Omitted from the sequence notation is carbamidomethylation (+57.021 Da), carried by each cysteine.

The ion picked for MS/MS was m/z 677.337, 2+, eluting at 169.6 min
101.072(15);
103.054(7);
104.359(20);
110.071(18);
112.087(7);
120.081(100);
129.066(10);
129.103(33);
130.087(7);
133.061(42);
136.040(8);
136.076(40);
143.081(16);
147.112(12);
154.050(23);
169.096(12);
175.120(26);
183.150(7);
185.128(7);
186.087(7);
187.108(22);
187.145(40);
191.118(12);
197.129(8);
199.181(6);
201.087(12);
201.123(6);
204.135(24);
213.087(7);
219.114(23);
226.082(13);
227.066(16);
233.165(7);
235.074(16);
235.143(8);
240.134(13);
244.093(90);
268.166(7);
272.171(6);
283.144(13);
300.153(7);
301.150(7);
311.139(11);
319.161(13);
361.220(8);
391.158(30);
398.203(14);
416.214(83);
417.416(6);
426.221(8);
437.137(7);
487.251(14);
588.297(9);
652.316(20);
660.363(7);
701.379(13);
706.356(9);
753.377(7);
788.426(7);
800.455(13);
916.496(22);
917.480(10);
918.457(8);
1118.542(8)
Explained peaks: Q immonium at 101.072, F immonium at 120.081, y1-H2O at 129.103, y1-NH3 at 130.087, Y immonium at 136.076, y1 at 147.112, int. AP at 169.096, y2-NH3 at 187.108, y2 at 204.135, int. PN(+0.98) at 213.087, b2-H2O at 226.082, b2-NH3 at 227.066, b2 at 244.093, int. FY-CO at 283.144, y3-H2O at 301.150, int. FY at 311.139, y3 at 319.161, b3 at 391.158, y4-H2O at 398.203, y4 at 416.214, y5 at 487.251, y6 at 588.297, y7 at 701.379, y8 at 800.455
Top candidate: DQFYVLTAPN(+0.98)GK
Confidence in the match: 0.99
Molecular formula: C62H92N14O20 | Monoisotopic mass: 1352.6612 Da | Share of listed intensity explained: 55% | Bond coverage: 10 of 11 | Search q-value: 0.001 | Protein: site-specific DNA-methyltransferase (adenine-specific) (BB0912, A0A0H3LJK0) | Protein positions: 296-307 | Species: Bordetella bronchiseptica | Observed mass: 1352.659 Da

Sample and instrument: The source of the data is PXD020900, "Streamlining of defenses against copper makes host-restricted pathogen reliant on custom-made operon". The sample was obtained from Bordetella bronchiseptica. Experimental condition: material: cells; medium: Stainer-Scholte medium. Enzyme used for proteolysis: trypsin. Instrument of acquisition: Q Exactive.